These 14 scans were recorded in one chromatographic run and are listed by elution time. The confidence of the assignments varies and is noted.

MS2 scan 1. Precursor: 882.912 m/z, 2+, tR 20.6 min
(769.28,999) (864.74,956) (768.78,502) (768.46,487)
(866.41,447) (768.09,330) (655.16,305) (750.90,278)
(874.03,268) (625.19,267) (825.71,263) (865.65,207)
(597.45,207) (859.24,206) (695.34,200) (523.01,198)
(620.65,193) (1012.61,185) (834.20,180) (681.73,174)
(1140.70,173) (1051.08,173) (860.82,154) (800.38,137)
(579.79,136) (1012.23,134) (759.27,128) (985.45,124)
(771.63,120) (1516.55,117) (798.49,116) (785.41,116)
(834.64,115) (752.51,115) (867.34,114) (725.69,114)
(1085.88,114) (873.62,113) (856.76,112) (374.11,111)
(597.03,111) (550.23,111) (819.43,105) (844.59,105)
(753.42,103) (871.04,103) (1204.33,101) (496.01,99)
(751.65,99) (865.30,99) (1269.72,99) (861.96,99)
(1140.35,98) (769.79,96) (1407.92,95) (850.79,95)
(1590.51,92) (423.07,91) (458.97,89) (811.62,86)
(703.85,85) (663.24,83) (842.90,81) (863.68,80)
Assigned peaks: 374.11 y4, 1012.61 y10, 1140.70 y11, 1269.72 y12, 768.78 y14++, 625.19 b5, 866.41 y9-NH3, 597.45 a5, 874.03 parent-H2O++, 867.34 y9-NH3 M+1
Hits:
1. TQEHEKESASTYAAGR - very high, 99%
Modified residues: none; Formula: C72H113N23O29; Calculated monoisotopic mass: 1763.8075 Da; Matched intensity: 20%

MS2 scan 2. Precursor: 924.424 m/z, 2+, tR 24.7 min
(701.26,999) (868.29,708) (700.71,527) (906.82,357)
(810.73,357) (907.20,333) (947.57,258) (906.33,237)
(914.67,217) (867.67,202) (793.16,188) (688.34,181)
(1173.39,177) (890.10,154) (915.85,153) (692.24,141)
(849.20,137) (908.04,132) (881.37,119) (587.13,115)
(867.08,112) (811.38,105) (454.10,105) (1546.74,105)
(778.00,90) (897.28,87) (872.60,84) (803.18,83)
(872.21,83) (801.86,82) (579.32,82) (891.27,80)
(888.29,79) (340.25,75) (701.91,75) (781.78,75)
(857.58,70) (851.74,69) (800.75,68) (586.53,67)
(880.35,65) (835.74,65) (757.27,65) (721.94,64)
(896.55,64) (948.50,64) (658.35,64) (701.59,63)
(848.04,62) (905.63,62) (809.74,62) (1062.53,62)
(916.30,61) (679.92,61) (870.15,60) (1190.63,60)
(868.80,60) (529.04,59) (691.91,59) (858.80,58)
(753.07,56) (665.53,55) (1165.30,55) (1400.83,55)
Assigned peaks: 688.34 y5, 803.18 y6, 947.57 y8, 1062.53 y9, 1190.63 y10, 1400.83 y12, 701.26 y12++, 801.86 y14++, 658.35 b7, 1173.39 y10-NH3, 948.50 y8 M+1
Hits:
1. GTSSDPIQDGSDEQQKR - very high, 99%
Modified residues: none; Formula: C72H118N24O33; Calculated monoisotopic mass: 1846.8293 Da; Matched intensity: 24%; Organism: Arabidopsis thaliana

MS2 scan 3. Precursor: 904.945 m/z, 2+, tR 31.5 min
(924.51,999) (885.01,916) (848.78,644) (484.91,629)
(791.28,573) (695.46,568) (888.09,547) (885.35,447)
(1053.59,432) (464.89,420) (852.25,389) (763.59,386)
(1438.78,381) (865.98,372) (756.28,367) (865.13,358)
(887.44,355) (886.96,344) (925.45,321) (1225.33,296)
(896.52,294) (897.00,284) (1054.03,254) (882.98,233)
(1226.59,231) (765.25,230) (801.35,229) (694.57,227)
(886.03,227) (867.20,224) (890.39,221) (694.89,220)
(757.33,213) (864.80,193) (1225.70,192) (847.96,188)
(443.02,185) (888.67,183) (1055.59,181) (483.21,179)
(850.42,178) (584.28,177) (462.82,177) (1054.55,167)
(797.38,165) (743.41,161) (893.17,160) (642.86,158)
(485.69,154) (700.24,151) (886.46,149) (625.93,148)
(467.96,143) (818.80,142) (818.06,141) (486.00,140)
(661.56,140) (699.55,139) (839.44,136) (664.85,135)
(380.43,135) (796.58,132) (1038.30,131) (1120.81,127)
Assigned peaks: 699.55 y6, 924.51 y8, 462.82 y8++, 1053.59 y9, 1225.70 y11, 584.28 b5, 756.28 b7, 885.35 b8, 818.06 b15++, 757.33 b7 M+1, 925.45 y8 M+1
Hits:
1. KENPDGDEPQNPTLVR - high, 90%
Modified residues: none; Formula: C75H121N23O29; Calculated monoisotopic mass: 1807.8701 Da; Matched intensity: 20%; Organism: Arabidopsis thaliana

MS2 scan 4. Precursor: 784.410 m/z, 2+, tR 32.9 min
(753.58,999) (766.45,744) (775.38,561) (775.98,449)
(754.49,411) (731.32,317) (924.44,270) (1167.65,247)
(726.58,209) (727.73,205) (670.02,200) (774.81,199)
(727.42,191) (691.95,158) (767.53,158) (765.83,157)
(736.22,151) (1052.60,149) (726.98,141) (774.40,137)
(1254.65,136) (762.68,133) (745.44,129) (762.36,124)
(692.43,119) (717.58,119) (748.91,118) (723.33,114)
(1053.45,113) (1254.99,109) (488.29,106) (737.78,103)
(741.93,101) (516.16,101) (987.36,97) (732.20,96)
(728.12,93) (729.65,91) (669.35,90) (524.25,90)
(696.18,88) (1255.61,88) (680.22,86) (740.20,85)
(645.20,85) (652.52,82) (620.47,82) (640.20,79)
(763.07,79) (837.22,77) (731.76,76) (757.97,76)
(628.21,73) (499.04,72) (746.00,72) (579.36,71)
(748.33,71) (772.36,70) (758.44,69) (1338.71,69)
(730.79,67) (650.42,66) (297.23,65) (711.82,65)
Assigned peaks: 488.29 y4, 924.44 y8, 1052.60 y9, 1167.65 y10, 1254.65 y11, 691.95 y12++, 748.91 y13++, 516.16 b5, 731.32 b7, 762.36 y6-H2O, 297.23 b3-NH3, 775.38 parent-H2O++, 1053.45 y9 M+1
Hits:
1. ANKSDKSGYESLLR - very high, 99%
Modified residues: none; Formula: C66H110N20O24; Calculated monoisotopic mass: 1566.8002 Da; Matched intensity: 25%

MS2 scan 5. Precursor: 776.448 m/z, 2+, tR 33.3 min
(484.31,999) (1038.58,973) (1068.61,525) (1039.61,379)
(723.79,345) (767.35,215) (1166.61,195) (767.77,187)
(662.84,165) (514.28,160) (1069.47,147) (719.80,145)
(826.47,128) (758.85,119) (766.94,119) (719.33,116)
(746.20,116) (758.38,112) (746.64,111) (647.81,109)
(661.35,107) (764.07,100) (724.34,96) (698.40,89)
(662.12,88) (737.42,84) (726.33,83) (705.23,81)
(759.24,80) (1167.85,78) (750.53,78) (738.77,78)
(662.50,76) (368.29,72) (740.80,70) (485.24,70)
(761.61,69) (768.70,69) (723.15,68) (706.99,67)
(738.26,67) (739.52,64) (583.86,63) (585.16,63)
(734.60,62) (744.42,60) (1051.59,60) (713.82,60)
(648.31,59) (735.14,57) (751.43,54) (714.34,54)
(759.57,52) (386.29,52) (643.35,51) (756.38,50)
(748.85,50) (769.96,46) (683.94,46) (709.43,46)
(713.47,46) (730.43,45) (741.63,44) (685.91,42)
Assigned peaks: 484.31 y4, 713.47 y6, 826.47 y7, 1038.58 y9, 1166.61 y10, 647.81 y11++, 386.29 b4, 514.28 b5, 726.33 b7, 1068.61 b10, 368.29 b4-H2O, 709.43 b7-NH3, 1051.59 b10-NH3, 698.40 y12++ or a7, 767.35 parent-H2O++, 485.24 y4 M+1, 1039.61 y9 M+1, 1069.47 b10 M+1
Hits:
1. GVTKKPDLNDPVLR - very high, 99%
Modified residues: none; Formula: C68H118N20O21; Calculated monoisotopic mass: 1550.8780 Da; Matched intensity: 53%; Organism: Arabidopsis thaliana

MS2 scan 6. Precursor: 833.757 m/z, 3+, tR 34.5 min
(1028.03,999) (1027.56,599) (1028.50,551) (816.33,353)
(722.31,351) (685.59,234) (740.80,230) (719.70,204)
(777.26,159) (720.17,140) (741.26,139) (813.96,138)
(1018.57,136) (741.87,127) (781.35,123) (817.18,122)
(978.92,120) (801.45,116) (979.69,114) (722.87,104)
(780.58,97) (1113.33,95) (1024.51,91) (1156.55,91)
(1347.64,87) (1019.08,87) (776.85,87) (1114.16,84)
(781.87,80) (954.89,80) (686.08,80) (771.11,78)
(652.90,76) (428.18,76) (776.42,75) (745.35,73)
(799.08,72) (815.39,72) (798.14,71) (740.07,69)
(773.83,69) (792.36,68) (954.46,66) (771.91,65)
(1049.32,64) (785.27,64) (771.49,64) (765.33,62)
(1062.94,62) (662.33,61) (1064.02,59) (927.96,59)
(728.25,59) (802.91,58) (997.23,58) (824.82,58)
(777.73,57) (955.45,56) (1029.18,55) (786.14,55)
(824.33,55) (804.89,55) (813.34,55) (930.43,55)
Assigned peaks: 1024.51 y10, 719.70 y14++, 930.43 y18++, 978.92 y19++, 1028.03 y20++, 685.59 y20+++, 1156.55 y22++, 777.26 b7, 1347.64 b13, 773.83 b15++, 1062.94 b21++, 1018.57 y20-H2O++, 428.18 b4-H2O, 954.89 b19-H2O++
Hits:
1. STEQPPHVEGDAVKADAGHVVVEK - high, 90%
Modified residues: none; Formula: C107H171N31O38; Calculated monoisotopic mass: 2498.2401 Da; Matched intensity: 30%

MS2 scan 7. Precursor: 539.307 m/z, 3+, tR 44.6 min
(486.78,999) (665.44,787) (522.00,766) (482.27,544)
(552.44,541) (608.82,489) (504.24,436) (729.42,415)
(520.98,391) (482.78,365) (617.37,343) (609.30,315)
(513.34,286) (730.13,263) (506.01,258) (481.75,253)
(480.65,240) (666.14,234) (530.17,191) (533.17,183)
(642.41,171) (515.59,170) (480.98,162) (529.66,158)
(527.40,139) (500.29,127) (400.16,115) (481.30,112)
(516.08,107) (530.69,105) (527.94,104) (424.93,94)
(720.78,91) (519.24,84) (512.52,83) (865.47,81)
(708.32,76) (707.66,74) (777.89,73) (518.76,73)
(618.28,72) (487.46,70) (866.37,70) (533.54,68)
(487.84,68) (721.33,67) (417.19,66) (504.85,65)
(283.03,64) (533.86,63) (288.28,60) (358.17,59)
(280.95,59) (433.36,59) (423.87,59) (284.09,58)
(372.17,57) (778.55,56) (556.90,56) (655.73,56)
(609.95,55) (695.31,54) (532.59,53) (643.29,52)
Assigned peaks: 288.28 y2, 417.19 y3, 504.24 y4, 617.37 y5, 423.87 y7++, 552.44 y9++, 608.82 y10++, 729.42 y12++, 486.78 y12+++, 400.16 b4, 513.34 b5, 642.41 b6, 500.29 b9++, 556.90 b10++, 618.28 y5 M+1, 643.29 b6 M+1
Hits:
1. ASQLLEQTKLSELR - very high, 99%
Modified residues: none; Formula: C69H122N20O24; Calculated monoisotopic mass: 1614.8941 Da; Matched intensity: 36%

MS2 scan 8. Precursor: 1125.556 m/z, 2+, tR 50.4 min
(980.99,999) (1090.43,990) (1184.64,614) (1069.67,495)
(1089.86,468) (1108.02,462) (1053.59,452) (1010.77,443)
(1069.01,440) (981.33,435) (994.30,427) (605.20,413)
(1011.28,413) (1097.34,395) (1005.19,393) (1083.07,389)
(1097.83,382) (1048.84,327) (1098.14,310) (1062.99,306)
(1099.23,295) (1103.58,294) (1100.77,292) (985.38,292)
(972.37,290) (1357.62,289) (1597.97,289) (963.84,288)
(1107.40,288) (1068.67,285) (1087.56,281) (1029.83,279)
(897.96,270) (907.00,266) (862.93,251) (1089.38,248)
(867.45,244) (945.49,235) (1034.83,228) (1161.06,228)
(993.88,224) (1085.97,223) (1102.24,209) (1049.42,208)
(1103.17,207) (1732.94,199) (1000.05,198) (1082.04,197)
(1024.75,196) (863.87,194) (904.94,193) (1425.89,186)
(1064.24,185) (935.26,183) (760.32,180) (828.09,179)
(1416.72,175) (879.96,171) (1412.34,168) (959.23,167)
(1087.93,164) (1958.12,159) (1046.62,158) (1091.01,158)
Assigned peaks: 1011.28 y19++, 1184.64 b11, 1597.97 b15, 980.99 b18++, 1049.42 y10-NH3
Hits:
1. TKNAEARDNLATAIQEYAPSS - high, 90%
Modified residues: none; Formula: C94H152N28O36; Calculated monoisotopic mass: 2249.0924 Da; Matched intensity: 13%

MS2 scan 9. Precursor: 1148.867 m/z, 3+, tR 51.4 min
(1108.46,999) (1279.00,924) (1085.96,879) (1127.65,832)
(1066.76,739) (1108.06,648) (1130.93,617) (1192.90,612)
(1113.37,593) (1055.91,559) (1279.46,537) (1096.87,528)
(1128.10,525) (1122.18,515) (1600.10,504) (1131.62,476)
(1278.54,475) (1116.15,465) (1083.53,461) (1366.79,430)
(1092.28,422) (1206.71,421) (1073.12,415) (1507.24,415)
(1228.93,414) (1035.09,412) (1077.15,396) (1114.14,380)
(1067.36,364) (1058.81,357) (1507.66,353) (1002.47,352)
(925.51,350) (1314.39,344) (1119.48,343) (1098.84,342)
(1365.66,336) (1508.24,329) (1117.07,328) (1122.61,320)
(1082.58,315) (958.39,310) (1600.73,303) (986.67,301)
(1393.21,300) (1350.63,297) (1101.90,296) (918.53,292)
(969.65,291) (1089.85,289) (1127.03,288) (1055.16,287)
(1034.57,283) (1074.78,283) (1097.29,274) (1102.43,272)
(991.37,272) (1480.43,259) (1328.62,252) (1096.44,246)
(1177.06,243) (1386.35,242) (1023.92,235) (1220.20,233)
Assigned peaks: 925.51 y8, 1365.66 y12, 1085.96 y21++, 1192.90 y23++, 1279.00 y25++, 1328.62 y26++, 1600.10 y31++
Hits:
1. M(ox)VGENNEVTANVGGGSSSNKMPTLEEYGTNLTK - low, 60%

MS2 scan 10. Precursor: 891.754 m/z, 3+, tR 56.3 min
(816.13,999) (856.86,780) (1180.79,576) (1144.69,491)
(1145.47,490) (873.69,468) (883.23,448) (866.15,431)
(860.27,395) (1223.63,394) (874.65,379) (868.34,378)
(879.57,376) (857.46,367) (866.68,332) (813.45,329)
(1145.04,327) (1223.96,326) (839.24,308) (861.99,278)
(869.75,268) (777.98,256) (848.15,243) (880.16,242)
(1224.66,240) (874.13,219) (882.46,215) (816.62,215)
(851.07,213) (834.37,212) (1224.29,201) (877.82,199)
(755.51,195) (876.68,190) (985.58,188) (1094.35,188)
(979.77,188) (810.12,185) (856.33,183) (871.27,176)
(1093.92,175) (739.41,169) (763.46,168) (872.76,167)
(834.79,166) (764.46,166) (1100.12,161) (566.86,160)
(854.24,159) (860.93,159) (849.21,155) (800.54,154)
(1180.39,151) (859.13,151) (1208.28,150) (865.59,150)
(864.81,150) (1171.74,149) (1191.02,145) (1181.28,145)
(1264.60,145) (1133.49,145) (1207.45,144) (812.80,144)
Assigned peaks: 857.46 y7, 985.58 y8, 861.99 y13++, 1094.35 y17++, 1144.69 y18++, 1180.39 y19++, 1223.63 y20++, 816.13 y20+++, 868.34 y22+++, 1207.45 b21++
Hits:
1. AGVSATDDSFKYIWFQDHESELK - high, 90%
Modified residues: none; Formula: C121H173N29O40; Calculated monoisotopic mass: 2672.2395 Da; Matched intensity: 21%

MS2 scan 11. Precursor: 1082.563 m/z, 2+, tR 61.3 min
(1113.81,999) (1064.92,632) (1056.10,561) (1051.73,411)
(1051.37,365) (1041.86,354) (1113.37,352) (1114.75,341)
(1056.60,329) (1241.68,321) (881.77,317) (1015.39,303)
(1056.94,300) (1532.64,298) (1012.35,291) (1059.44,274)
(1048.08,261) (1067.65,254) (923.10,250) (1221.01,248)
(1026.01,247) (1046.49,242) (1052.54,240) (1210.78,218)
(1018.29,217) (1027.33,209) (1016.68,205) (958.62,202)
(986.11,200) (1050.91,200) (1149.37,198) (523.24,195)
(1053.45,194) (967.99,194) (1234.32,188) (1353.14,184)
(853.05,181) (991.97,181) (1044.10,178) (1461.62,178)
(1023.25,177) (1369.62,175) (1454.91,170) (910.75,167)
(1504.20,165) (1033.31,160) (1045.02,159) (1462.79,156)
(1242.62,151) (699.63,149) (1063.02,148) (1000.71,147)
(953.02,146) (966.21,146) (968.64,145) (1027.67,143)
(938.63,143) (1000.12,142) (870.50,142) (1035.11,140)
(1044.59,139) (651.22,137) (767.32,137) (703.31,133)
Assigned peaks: 1016.68 y9, 1113.81 y10, 1241.68 y11, 1461.62 y13, 1532.64 y14, 703.31 b7, 1051.37 b10, 1033.31 b10-H2O, 1114.75 y10 M+1, 1242.62 y11 M+1, 1462.79 y13 M+1
Hits:
1. AC(cam)ASLEAGYQPPVTFVVVQK - high, 90%
Modified residues: carbamidomethylation on C2; Formula: C98H154N24O29S; Calculated monoisotopic mass: 2163.1034 Da; Matched intensity: 22%

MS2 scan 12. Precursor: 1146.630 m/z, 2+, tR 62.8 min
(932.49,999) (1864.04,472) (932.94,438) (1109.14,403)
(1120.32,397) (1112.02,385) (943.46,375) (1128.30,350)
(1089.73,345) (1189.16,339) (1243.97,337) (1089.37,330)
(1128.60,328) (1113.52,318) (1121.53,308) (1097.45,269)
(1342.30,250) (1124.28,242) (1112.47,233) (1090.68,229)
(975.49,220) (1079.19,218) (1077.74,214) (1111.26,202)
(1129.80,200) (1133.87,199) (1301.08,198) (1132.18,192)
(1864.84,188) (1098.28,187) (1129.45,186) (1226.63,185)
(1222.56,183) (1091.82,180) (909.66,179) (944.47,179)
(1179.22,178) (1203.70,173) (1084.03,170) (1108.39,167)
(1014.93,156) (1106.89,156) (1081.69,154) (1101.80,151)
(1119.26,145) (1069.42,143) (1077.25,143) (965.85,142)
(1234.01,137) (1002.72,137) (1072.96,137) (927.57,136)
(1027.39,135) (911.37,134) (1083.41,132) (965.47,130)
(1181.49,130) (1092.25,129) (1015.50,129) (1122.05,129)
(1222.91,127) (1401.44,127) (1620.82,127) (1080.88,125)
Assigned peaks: 1089.73 y9, 1226.63 y10, 1864.04 y16, 932.49 y16++, 1203.70 b11, 975.49 y8-NH3 or b17++, 1090.68 y9 M+1
Hits:
1. TLTIPITNVIHPEYEEVVPK - high, 90%
Modified residues: none; Formula: C106H170N24O32; Calculated monoisotopic mass: 2291.2413 Da; Matched intensity: 18%; Organism: Arabidopsis thaliana

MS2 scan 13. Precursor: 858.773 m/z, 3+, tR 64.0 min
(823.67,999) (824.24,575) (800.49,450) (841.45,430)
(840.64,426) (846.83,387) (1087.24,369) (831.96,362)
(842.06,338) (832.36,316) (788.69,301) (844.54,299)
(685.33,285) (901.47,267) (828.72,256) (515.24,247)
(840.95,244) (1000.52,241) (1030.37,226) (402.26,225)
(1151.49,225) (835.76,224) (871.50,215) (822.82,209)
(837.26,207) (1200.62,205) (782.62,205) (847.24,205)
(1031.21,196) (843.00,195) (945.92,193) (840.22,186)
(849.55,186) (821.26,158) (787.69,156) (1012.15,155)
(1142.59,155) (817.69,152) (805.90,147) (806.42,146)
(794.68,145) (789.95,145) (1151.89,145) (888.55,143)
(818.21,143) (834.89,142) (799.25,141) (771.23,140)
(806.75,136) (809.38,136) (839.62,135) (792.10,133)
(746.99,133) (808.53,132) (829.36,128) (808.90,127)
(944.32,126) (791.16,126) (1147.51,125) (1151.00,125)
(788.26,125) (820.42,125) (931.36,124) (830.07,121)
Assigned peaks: 402.26 y3, 515.24 y4, 685.33 y6, 800.49 y7, 871.50 y8, 901.47 b8, 1000.52 b9, 809.38 b15++, 945.92 b18++, 1087.24 b21++, 1151.00 b22++, 788.26 b7 or y15++, 1200.62 y12 or b23++
Hits:
1. KMELSQAIVNMEQGGSADGLLQVR - high, 90%
Modified residues: none; Formula: C107H184N32O37S2; Calculated monoisotopic mass: 2573.2942 Da; Matched intensity: 22%

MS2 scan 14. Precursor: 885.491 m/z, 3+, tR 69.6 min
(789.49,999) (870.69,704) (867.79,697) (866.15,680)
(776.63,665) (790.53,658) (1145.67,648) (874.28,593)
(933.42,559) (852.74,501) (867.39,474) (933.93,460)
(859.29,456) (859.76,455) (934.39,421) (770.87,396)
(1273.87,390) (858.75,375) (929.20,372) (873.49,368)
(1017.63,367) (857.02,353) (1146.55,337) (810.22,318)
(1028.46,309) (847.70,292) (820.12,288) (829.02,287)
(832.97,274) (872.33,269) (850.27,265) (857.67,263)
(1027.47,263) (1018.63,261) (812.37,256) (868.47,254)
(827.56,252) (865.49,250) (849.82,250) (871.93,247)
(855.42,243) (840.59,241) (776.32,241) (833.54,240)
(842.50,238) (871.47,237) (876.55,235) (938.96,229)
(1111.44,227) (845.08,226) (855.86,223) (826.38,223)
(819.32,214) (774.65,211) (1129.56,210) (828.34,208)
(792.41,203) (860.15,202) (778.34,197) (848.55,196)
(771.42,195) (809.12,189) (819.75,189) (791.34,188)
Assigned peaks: 789.49 y6, 1017.63 y8, 1145.67 y9, 1273.87 y10, 776.63 y19+++, 1027.47 b9, 819.75 b14++, 933.93 b16++, 790.53 y6 M+1, 1018.63 y8 M+1, 1146.55 y9 M+1
Hits:
1. LVDSRDIVELQLKQLDC(cam)ELVIR - low, 60%

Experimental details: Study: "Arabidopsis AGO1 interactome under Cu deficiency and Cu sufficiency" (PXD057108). Sampled organism(s): Arabidopsis thaliana. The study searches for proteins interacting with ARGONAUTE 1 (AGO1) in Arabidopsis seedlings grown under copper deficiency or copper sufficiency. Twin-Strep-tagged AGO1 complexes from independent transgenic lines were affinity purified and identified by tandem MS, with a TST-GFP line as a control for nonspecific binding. Seedlings grown 12 days on Cu-sufficient or Cu-deficient plates; TST-AGO1 complexes purified on Strep-Tactin XT; short SDS-PAGE, in-gel trypsin digestion, C18 desalting; nanoLC C18 60 min gradient, Orbitrap Fusion positive DDA Top50 with CID ion-trap MS/MS. Conditions of this sample: strain: Col-0; material: seedlings; time: 12 days growth; extract: Strep-Tactin affinity purification of TST-AGO1 complexes. The enzyme used for digestion was trypsin. Acquisition: CID on Orbitrap Fusion. Fragments were measured at unit resolution, so match them within 0.5 m/z.